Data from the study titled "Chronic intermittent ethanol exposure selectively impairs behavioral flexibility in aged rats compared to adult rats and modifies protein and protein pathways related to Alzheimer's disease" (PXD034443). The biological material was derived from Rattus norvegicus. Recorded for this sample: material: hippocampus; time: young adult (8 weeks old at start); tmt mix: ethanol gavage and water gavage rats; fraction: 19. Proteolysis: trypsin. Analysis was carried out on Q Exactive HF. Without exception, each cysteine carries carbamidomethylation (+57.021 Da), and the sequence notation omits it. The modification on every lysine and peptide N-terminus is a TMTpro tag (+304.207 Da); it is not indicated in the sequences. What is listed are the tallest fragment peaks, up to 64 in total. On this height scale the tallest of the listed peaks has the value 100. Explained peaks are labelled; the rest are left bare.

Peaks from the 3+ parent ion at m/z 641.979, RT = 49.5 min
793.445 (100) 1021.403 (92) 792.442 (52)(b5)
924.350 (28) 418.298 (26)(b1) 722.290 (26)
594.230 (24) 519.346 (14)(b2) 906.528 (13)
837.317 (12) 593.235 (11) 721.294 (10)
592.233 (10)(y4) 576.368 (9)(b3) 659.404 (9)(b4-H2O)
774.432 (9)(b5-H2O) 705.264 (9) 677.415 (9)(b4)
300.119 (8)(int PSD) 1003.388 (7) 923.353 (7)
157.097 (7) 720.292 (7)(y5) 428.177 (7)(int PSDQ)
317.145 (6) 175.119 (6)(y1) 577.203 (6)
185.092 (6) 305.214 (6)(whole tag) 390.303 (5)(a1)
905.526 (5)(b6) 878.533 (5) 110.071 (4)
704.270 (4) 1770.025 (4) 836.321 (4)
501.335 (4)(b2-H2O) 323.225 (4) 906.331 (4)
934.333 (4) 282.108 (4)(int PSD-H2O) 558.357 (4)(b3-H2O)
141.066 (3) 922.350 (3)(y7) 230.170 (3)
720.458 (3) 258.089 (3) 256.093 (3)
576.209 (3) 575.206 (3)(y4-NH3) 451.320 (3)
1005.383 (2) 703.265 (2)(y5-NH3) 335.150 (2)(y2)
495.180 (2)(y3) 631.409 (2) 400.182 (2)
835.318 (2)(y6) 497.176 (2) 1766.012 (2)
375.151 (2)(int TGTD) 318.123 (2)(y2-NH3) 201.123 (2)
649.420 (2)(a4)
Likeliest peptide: LTGTDIPSDQPCCR
Match confidence: very high
Mods: only the fixed ones; Matched intensity: 33%; Cleavages seen: 13 of 13; Organism: Rattus norvegicus; Order taken from the database: none